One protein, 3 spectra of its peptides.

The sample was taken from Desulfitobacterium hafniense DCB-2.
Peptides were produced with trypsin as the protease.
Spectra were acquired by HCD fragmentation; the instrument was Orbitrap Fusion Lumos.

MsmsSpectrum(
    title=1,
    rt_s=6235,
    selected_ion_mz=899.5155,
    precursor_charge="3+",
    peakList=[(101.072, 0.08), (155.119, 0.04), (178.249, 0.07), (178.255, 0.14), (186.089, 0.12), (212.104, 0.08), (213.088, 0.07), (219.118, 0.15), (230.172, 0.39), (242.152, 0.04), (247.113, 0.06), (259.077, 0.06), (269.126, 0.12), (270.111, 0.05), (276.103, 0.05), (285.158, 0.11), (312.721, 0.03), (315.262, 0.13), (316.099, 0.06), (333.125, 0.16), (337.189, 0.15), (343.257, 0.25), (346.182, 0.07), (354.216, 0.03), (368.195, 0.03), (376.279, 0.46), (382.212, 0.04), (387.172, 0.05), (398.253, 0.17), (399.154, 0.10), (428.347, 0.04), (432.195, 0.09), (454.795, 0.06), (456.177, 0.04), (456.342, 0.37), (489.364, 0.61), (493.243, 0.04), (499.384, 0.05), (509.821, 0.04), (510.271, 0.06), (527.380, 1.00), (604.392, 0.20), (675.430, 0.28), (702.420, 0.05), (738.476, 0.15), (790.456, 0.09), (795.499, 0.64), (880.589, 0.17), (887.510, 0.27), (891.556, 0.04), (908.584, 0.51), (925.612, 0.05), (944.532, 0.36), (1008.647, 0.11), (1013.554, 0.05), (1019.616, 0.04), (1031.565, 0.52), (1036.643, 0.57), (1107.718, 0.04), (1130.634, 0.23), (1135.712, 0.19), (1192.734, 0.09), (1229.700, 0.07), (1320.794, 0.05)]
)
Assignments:
376.279 y1 +K(tmt)
489.364 y2 +I
604.392 y3 +D
675.430 y4 +A
790.456 y5 +D
887.510 y6 +P
944.532 y7 +G
1031.565 y8 +S
1130.634 y9 +V
1229.700 y10 +V
343.257 b1 +(tmt)-I
456.342 b2 +L
527.380 b3 +A
738.476 b5 +PN
795.499 b6 +G
908.584 b7 +L
1036.643 b8 +Q
1135.712 b9 +V
1192.734 b10 +G
1320.794 b11 +Q
1013.554 y8-18
891.556 b7-17
1019.616 b8-17
315.262 a1
428.347 a2
499.384 a3
880.589 a7
1008.647 a8
1107.718 a9
186.089 internal GQ
212.104 internal PN
213.088 internal PD
219.118 internal M(ox)V-28
242.152 internal LQ
247.113 internal M(ox)V
269.126 internal PNG
270.111 internal GPD
276.103 internal QM(ox)
285.158 internal NGL
333.125 internal GQM(ox)
346.182 internal M(ox)VV
382.212 internal PNGL
399.154 internal PDAD
432.195 internal VGQM(ox)
510.271 internal PNGLQ
101.072 Imm-Q
230.172 tag ion
Ranked matches:
1) (tmt)-ILAPNGLQVGQM(ox)VVSGPDADIK(tmt): 99%

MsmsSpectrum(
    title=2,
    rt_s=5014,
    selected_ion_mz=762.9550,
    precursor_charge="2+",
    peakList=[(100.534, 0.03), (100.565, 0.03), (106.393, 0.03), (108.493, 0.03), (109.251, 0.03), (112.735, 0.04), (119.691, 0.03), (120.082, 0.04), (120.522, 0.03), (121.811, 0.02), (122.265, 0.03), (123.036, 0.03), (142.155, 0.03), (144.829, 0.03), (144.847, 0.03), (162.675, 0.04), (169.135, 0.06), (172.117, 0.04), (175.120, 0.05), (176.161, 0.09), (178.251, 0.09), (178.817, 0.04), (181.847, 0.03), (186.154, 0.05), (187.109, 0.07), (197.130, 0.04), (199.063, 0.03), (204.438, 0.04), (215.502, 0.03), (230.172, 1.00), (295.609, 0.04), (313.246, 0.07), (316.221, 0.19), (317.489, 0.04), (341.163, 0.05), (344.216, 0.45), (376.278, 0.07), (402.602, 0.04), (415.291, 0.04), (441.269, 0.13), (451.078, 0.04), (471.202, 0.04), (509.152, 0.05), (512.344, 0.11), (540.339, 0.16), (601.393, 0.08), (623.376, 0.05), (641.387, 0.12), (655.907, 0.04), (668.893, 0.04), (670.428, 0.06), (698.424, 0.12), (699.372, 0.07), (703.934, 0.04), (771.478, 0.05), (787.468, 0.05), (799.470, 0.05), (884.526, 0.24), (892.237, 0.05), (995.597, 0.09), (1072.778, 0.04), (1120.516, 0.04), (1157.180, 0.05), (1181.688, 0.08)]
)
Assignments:
187.109 y2 +PA
601.393 y4 +GK(tmt)
787.468 y5 +W
884.526 y6 +P
1181.688 y9 +PVT
344.216 b1 +(tmt)-N
441.269 b2 +P
540.339 b3 +V
641.387 b4 +T
623.376 b4-18
316.221 a1
512.344 a3
341.163 internal PWG
698.424 internal PWGK(tmt)
230.172 tag ion
Ranked matches:
1) (tmt)-NPVTPWGK(tmt)PA: 99%

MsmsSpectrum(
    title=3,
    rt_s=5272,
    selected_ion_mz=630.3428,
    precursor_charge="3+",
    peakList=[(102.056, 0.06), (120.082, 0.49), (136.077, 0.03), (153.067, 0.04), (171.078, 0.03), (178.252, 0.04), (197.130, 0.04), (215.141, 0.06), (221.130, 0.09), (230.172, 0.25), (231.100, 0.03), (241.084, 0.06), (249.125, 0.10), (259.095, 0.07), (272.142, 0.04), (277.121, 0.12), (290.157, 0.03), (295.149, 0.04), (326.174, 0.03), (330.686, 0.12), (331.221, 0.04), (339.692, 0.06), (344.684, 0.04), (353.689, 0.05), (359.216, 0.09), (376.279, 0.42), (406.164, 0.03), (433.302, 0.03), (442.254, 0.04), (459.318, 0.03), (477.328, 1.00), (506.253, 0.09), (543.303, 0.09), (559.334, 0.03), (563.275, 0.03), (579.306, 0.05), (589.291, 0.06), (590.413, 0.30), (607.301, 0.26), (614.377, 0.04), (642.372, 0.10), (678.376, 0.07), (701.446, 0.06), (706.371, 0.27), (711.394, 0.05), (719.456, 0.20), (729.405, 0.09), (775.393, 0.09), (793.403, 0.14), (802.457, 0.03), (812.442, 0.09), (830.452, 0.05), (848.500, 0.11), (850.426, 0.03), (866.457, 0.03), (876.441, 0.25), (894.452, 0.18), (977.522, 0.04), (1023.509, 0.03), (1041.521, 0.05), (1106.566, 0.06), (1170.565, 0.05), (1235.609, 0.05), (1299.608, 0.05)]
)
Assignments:
376.279 y1 +K(tmt)
477.328 y2 +T
590.413 y3 +I
719.456 y4 +E
848.500 y5 +E
359.216 b1 +(tmt)-Q(deam)
506.253 b2 +M(ox)
607.301 b3 +T
706.371 b4 +V
793.403 b5 +S
894.452 b6 +T
1041.521 b7 +F
1170.565 b8 +E
1299.608 b9 +E
459.318 y2-18
701.446 y4-18
442.254 b2-64
543.303 b3-64
589.291 b3-18
642.372 b4-64
729.405 b5-64
775.393 b5-18
830.452 b6-64
876.441 b6-18
977.522 b7-64
1023.509 b7-18
1106.566 b8-64
1235.609 b9-64
331.221 a1
579.306 a3
678.376 a4
866.457 a6
197.130 internal IT-18
215.141 internal IT
221.130 internal TF-28
231.100 internal EE-28
241.084 internal EE-18
249.125 internal TF
259.095 internal EE
277.121 internal FE
406.164 internal FEE
102.056 Imm-E
120.082 Imm-F
230.172 tag ion
Ranked matches:
1) (tmt)-Q(deam)M(ox)TVSTFEEITK(tmt): 99%

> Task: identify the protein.
Large ribosomal subunit protein uL2 (rplB, B8G1W9).

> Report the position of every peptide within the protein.
QMTVSTFEEITK (15-26), ILAPNGLQVGQMVVSGPDADIK (104-125), NPVTPWGKPA (244-253).

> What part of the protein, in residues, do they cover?
44 of its 276 residues (16%).